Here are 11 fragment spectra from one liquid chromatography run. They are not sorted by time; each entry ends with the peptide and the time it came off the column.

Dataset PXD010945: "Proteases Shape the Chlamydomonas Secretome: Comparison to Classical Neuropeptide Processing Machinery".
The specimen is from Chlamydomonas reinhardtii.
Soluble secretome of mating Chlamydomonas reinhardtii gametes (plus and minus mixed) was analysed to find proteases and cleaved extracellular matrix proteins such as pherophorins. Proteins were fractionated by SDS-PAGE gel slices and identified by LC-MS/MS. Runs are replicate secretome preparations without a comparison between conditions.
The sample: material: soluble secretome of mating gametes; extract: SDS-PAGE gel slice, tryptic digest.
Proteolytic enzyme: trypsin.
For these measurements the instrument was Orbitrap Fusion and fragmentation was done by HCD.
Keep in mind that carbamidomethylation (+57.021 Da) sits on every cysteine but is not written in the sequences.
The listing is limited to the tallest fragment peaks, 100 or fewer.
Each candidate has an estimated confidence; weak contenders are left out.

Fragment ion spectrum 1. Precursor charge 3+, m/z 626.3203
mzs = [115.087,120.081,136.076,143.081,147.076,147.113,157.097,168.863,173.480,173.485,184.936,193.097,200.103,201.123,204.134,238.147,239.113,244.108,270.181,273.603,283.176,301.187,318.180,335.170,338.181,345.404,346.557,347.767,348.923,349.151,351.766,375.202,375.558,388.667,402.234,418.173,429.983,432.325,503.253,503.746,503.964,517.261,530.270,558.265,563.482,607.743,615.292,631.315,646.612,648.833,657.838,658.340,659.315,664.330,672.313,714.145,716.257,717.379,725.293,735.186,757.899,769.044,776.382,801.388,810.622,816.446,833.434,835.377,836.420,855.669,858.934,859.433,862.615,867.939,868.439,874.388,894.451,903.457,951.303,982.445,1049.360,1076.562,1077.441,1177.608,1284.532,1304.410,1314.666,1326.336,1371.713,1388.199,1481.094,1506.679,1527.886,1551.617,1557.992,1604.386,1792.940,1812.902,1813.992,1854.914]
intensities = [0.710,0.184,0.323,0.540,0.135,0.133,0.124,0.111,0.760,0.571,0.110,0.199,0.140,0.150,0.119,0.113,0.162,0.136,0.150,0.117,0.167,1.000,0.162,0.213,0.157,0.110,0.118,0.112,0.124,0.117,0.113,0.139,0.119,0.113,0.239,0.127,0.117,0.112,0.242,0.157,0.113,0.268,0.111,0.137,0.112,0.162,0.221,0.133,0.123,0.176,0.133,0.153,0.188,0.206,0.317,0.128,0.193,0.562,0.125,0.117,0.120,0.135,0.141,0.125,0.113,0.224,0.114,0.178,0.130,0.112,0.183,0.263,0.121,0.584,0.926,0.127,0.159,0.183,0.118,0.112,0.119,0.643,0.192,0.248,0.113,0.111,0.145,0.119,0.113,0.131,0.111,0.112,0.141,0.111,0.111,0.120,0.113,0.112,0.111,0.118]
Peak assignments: a2+ at 115.087; immonium Y at 136.076; b2+ at 143.081; y1+ at 147.113; b3+ at 200.103; y2+ at 204.134; y3-H2O+ at 283.176; y3+ at 301.187; TVH internal at 338.181; y4+ at 402.234; y5+ at 517.261; y10-NH3++ at 530.270; y12-H2O++ at 648.833; y12++ at 657.838; y12++ isotope at 658.340; y7+ at 717.379; y14++ at 757.899; b8+ at 801.388; y8+ at 816.446; y16-H2O++ at 858.934; y16-NH3++ at 859.433; y16++ at 867.939; y16++ isotope at 868.439; y17-H2O++ at 894.451; y17++ at 903.457; y10+ at 1076.562; y11+ at 1177.608; y12+ at 1314.666
Candidates, best first:
1. AAGYTVHTPYVSLDTPGK 0.99
Recorded at 74.7 min

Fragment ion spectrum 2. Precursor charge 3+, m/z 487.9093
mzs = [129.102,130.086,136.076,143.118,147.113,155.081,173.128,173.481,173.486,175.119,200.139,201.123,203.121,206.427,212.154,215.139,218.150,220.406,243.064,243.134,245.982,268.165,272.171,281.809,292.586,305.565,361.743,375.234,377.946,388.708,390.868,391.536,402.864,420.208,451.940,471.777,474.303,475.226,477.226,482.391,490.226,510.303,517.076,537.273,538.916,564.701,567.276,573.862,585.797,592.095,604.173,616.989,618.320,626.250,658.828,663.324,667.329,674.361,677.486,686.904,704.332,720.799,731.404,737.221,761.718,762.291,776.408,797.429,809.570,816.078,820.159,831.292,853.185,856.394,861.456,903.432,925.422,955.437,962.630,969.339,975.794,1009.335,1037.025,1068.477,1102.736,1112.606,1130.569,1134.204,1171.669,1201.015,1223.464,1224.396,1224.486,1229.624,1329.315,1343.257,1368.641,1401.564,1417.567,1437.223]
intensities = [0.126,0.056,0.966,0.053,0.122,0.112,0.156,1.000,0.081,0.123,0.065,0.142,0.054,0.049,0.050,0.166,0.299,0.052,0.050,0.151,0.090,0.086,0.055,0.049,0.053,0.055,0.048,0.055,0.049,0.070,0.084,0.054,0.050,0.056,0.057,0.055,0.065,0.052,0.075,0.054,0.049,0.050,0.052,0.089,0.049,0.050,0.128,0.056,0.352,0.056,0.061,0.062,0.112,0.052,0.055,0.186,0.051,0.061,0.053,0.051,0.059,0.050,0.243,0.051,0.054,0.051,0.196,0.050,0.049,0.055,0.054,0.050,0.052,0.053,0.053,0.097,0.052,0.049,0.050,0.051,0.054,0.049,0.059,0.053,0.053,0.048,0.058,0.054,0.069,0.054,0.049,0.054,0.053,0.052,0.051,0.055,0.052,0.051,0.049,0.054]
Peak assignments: y1-H2O+ at 129.102; y1-NH3+ at 130.086; immonium Y at 136.076; y1+ at 147.113; y2-H2O+ at 200.139; y2-NH3+ at 201.123; y2+ at 218.150; PGL internal at 268.165; y11+++ at 390.868; y4+ at 420.208; y10++ at 537.273; y5+ at 567.276; y11++ at 585.797; y12++ at 667.329; y6+ at 704.332; y8+ at 903.432
Candidates, best first:
1. GAYPGLAQHFSDAK 0.99
Recorded at 59.7 min

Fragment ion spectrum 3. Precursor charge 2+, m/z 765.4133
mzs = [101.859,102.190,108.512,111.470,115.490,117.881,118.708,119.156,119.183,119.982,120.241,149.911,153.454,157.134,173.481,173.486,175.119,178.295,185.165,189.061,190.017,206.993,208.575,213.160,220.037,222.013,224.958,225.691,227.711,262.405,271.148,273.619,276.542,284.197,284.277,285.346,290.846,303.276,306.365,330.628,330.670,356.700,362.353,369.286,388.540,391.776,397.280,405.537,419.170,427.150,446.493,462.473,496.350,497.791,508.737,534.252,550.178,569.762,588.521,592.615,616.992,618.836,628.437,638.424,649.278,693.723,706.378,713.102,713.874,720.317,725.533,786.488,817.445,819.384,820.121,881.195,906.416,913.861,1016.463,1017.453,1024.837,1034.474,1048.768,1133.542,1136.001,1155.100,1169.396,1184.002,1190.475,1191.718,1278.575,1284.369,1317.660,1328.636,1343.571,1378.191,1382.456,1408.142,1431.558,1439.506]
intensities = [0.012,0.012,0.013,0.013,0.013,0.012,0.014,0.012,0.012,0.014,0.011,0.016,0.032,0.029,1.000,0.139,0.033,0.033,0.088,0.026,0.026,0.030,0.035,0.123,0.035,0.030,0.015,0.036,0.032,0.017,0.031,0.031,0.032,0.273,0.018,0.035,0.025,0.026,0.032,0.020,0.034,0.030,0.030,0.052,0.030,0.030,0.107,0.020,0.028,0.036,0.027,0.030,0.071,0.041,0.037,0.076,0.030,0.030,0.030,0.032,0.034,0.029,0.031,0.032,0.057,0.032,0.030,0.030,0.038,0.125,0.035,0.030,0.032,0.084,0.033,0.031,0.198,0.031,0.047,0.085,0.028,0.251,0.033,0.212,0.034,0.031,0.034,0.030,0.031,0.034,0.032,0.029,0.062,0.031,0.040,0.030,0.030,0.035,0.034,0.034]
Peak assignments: y1+ at 175.119; a2+ at 185.165; b2+ at 213.160; b3+ at 284.197; a4+ at 369.286; b4+ at 397.280; b5+ at 496.350; y9-H2O++ at 508.737; y4+ at 534.252; y5+ at 649.278; y6+ at 720.317; y7+ at 819.384; y8+ at 906.416; y9-H2O+ at 1016.463; y9-NH3+ at 1017.453; y9+ at 1034.474; y10+ at 1133.542; y12+ at 1317.660
Candidates, best first:
1. VLALVQSVADTEER 0.99
Recorded at 86.4 min

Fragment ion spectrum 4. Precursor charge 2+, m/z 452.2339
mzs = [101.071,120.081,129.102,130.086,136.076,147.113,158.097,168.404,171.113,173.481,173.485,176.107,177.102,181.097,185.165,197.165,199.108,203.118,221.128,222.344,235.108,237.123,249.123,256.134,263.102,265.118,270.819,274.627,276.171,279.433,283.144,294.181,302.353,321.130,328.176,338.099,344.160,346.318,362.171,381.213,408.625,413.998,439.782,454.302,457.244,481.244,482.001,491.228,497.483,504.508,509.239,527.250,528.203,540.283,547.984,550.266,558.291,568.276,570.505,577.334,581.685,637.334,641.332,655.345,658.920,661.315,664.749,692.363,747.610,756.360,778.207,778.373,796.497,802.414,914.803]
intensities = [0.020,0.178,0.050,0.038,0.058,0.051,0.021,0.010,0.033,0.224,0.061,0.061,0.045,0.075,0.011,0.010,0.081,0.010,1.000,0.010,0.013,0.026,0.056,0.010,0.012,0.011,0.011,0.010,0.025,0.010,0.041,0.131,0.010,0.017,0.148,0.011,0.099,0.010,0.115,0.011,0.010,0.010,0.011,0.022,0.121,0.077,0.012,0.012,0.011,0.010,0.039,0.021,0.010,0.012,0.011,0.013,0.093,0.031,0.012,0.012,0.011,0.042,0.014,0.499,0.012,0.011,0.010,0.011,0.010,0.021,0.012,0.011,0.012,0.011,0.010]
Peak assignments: immonium F at 120.081; y1-H2O+ at 129.102; y1-NH3+ at 130.086; immonium Y at 136.076; y1+ at 147.113; PT-CO internal at 171.113; PT-H2O internal at 181.097; PT internal at 199.108; a2+ at 221.128; TY-CO internal at 237.123; b2+ at 249.123; TY internal at 265.118; y2-H2O+ at 276.171; y2+ at 294.181; y5++ at 328.176; PTY-H2O internal at 344.160; PTY internal at 362.171; y3+ at 457.244; FPTY internal at 509.239; y4-H2O+ at 540.283; y4+ at 558.291; y5-H2O+ at 637.334; y5+ at 655.345; y6+ at 802.414
Candidates, best first:
1. TFPTYFK 0.99
Recorded at 72.5 min

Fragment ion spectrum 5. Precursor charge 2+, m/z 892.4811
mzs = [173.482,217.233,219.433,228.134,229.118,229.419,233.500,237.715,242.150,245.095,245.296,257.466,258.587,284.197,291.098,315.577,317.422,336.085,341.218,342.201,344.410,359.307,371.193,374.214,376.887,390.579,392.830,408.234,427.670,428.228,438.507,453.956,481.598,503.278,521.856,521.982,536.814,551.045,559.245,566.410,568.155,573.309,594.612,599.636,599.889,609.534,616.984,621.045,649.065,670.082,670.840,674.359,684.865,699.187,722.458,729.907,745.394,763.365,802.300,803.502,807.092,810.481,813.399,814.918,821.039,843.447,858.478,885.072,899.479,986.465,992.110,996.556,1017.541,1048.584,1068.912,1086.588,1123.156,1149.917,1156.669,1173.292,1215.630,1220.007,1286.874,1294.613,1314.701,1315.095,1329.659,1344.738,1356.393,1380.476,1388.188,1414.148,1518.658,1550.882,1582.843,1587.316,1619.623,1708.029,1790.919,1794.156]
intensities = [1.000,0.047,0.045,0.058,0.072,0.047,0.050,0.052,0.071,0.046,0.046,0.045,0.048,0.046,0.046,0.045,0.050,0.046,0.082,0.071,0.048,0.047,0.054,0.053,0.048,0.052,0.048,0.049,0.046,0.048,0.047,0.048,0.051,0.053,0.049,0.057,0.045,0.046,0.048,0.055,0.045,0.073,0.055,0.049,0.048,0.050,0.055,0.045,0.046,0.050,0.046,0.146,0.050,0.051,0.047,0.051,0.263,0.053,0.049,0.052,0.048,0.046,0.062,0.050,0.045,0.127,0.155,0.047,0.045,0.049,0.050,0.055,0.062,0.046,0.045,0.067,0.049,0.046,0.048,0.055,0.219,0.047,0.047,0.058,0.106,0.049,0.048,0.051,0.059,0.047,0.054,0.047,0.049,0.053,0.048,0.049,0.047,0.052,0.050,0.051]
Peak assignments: b2+ at 229.118; b3+ at 342.201; y4+ at 374.214; y6+ at 573.309; y7+ at 674.359; y8+ at 745.394; b7+ at 813.399; y9+ at 858.478; y11+ at 1086.588; y12+ at 1215.630; y13+ at 1314.701
Candidates, best first:
1. VELQVEDIIATAQAAGR 0.99
Recorded at 108.7 min

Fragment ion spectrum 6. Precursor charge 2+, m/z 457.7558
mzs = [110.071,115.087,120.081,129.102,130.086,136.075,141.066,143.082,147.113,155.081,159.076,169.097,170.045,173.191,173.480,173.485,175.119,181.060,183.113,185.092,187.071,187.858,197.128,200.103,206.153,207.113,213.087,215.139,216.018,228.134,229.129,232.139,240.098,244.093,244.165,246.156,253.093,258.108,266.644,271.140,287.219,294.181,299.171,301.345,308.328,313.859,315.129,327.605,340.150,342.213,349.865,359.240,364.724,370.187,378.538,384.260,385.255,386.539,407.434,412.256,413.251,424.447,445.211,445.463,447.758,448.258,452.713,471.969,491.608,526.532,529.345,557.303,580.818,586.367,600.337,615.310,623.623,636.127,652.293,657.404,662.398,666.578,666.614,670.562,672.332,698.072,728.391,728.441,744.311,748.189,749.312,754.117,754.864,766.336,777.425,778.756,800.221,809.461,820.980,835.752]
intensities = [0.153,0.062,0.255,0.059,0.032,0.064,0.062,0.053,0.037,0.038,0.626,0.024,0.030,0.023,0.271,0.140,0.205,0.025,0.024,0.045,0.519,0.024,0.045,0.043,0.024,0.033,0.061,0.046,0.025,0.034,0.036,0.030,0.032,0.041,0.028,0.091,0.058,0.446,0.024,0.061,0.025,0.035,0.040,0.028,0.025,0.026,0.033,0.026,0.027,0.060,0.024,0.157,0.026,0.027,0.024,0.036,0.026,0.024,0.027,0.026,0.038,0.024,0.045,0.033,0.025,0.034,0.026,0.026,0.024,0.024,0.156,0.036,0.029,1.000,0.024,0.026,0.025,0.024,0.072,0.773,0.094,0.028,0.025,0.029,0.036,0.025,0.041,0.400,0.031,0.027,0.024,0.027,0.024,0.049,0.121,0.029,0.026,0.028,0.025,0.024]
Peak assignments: AA-CO internal at 115.087; AA internal at 143.082; a2+ at 159.076; y1+ at 175.119; b2+ at 187.071; AAG internal at 200.103; GAV internal at 228.134; y2-NH3+ at 229.129; b3-H2O+ at 240.098; y2+ at 246.156; b3+ at 258.108; AAAG internal at 271.140; AGAV internal at 299.171; y3-NH3+ at 342.213; y3+ at 359.240; y8++ at 364.724; y5+ at 529.345; y6+ at 586.367; y7+ at 657.404; y8+ at 728.441
Candidates, best first:
1. DAAAGAVLAR 0.99
Recorded at 40.4 min

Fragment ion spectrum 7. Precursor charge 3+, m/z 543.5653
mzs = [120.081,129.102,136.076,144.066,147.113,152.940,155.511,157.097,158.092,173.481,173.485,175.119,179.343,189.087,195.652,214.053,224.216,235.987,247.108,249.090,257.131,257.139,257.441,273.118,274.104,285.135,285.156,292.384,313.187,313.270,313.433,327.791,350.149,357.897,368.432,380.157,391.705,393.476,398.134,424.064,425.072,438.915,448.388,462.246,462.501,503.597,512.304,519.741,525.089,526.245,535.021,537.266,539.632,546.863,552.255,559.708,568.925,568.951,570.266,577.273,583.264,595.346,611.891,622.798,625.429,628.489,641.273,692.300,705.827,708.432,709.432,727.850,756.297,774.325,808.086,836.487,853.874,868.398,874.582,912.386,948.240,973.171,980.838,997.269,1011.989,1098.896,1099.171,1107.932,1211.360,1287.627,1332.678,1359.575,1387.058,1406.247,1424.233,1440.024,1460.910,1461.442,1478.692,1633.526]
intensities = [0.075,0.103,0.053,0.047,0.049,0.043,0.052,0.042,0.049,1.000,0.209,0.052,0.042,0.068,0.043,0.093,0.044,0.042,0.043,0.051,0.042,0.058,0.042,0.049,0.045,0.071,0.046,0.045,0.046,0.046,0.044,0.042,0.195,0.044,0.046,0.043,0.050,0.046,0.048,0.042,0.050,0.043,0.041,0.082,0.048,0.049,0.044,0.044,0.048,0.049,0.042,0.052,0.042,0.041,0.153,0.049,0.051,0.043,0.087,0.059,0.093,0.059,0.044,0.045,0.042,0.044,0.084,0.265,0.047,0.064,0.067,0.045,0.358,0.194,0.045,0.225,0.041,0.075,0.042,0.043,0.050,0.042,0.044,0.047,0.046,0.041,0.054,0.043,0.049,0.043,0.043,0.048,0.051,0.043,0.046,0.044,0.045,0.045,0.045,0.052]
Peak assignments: immonium F at 120.081; y1-NH3+ at 158.092; y1+ at 175.119; a2+ at 257.139; b2+ at 285.135; b6-H2O++ at 350.149; y4-CH4SO+ at 462.246; y4+ at 526.245; b5-H2O+ at 552.255; b5+ at 570.266; y5-CH4SO+ at 577.273; y5+ at 641.273; y6-CH4SO+ at 692.300; y6+ at 756.297; b7+ at 774.325; y8+ at 912.386
Candidates, best first:
1. HFPSTM[+15.9949]GVDDFM[+15.9949]GR 0.99
Recorded at 60.8 min

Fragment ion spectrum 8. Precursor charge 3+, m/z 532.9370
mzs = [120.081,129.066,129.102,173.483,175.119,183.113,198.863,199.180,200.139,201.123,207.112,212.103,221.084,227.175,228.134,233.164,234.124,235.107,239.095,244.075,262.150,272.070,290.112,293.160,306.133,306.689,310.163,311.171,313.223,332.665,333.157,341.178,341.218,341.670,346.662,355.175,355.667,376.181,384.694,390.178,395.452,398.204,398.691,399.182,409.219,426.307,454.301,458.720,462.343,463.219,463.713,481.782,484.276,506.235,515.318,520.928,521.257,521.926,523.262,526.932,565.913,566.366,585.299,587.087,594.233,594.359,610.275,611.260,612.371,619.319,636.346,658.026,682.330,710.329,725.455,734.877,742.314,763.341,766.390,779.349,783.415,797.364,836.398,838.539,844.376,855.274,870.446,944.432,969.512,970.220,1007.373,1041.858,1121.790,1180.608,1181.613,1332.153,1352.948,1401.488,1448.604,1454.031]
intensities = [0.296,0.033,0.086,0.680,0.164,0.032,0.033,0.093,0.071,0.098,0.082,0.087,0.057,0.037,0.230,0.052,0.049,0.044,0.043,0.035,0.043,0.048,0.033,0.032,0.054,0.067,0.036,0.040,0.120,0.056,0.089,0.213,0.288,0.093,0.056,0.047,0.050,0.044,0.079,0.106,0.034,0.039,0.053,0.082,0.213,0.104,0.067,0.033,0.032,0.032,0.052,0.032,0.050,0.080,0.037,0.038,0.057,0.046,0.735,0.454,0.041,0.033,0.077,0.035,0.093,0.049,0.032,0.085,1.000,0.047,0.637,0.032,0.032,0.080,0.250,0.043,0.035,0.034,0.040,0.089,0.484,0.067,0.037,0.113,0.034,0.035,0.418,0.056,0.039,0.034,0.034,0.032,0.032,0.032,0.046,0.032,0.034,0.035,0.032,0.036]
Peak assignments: immonium F at 120.081; y1+ at 175.119; LN-CO internal at 200.139; SF-CO internal at 207.112; PN internal at 212.103; LN internal at 228.134; SF internal at 235.107; y2+ at 262.150; b2-NH3+ at 272.070; b5-NH3++ at 306.133; y5-NH3++ at 310.163; PNV internal at 311.171; b6-H2O++ at 355.175; b6-NH3++ at 355.667; PNVS internal at 398.204; b7-H2O++ at 398.691; b3-H2O+ at 399.182; y3+ at 409.219; y4-NH3+ at 506.235; y4+ at 523.262; parent-H2O+++ at 526.932; b5-H2O+ at 610.275; b5-NH3+ at 611.260; y5-NH3+ at 619.319; y5+ at 636.346; b6-NH3+ at 710.329; y12++ at 734.877; y6-NH3+ at 766.390; y6+ at 783.415; b7-NH3+ at 797.364; y7+ at 870.446; b8-NH3+ at 944.432; y8+ at 969.512; y10+ at 1180.608; y10+ isotope at 1181.613
Candidates, best first:
1. QCKPNVSFLNFSR 0.99
Recorded at 82.6 min

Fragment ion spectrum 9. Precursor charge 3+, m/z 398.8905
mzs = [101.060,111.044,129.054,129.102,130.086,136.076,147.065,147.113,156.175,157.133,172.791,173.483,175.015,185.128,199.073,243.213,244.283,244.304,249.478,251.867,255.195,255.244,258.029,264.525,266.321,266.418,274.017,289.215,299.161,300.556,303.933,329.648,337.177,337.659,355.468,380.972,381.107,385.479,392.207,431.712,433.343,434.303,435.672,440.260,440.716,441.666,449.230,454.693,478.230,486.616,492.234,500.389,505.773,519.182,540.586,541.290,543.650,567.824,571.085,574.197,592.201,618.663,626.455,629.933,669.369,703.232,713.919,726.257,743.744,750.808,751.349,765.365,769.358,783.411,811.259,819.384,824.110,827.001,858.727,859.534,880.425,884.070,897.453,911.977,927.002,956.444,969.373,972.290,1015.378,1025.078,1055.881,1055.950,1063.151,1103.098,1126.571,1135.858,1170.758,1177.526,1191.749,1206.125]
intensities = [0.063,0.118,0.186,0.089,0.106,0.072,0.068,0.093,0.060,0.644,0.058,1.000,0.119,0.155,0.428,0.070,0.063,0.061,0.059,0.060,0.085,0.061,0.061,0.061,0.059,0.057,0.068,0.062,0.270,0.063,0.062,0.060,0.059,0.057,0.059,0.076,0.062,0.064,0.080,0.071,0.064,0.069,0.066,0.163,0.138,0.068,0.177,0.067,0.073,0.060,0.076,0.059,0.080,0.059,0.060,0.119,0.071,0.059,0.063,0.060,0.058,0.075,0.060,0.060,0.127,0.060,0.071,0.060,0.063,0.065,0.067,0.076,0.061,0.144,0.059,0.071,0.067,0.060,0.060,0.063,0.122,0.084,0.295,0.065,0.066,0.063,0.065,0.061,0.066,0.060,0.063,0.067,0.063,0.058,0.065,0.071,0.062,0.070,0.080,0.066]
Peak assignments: y1-H2O+ at 129.102; y1-NH3+ at 130.086; y1+ at 147.113; a2+ at 157.133; b2+ at 185.128; y7++ at 392.207; y4+ at 440.260; y8-NH3++ at 440.716; y8++ at 449.230; y9++ at 505.773; y10++ at 541.290; y6+ at 669.369; y7+ at 783.411; y8-NH3+ at 880.425; y8+ at 897.453
Candidates, best first:
1. IAINNTQHGVK 0.99
Recorded at 28.3 min

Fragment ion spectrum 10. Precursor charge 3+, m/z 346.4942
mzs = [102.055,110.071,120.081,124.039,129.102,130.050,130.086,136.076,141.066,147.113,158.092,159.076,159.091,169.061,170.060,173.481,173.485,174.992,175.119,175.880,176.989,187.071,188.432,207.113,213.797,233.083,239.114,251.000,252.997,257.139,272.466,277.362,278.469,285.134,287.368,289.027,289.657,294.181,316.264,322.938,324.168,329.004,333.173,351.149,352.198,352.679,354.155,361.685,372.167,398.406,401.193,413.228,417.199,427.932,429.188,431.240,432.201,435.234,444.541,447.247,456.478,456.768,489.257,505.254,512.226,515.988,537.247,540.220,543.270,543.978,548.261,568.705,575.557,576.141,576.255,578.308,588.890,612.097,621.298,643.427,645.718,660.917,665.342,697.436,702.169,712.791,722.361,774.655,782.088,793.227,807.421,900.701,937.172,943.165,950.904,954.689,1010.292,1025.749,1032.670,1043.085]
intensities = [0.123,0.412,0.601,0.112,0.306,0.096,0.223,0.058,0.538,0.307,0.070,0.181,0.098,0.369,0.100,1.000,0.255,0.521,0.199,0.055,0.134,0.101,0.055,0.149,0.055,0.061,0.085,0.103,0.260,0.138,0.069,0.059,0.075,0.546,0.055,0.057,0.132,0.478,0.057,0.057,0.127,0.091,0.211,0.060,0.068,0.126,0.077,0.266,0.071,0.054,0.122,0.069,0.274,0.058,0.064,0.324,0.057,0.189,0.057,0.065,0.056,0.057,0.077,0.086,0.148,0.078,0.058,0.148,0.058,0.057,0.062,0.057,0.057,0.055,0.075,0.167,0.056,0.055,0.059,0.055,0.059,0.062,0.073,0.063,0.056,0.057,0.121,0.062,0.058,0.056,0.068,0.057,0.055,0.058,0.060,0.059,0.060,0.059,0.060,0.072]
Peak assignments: a1+ at 102.055; immonium H at 110.071; immonium F at 120.081; y1-H2O+ at 129.102; y1-NH3+ at 130.086; y1+ at 147.113; a2+ at 159.076; b2-H2O+ at 169.061; b2+ at 187.071; y4++ at 289.657; y2+ at 294.181; y5-H2O++ at 324.168; y5++ at 333.173; y6-H2O++ at 352.679; SFH-H2O internal at 354.155; y6++ at 361.685; SFH internal at 372.167; y3-H2O+ at 413.228; y7-H2O++ at 417.199; GSFH internal at 429.188; y3+ at 431.240; FHF internal at 432.201; y4+ at 578.308; y5+ at 665.342; y6+ at 722.361
Candidates, best first:
1. EGEGSFHFK 0.99
Recorded at 44.6 min

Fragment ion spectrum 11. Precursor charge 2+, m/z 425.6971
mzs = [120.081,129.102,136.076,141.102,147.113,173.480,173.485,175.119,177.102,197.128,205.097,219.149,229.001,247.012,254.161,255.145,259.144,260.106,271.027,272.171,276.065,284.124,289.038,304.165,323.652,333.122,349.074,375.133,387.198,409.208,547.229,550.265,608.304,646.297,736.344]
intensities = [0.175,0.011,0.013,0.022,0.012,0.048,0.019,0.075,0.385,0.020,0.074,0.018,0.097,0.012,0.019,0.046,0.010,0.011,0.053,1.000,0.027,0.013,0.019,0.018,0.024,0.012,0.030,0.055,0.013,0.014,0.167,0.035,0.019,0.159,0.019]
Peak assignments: immonium F at 120.081; y1+ at 175.119; a2+ at 177.102; b2+ at 205.097; y2-H2O+ at 254.161; y2-NH3+ at 255.145; VC internal at 260.106; y2+ at 272.171; CD internal at 276.065; b3+ at 304.165; y5++ at 323.652; VCD internal at 375.133; y3+ at 387.198; y4+ at 547.229; y5+ at 646.297
Candidates, best first:
1. GFVCDPR 0.99
Recorded at 39.8 min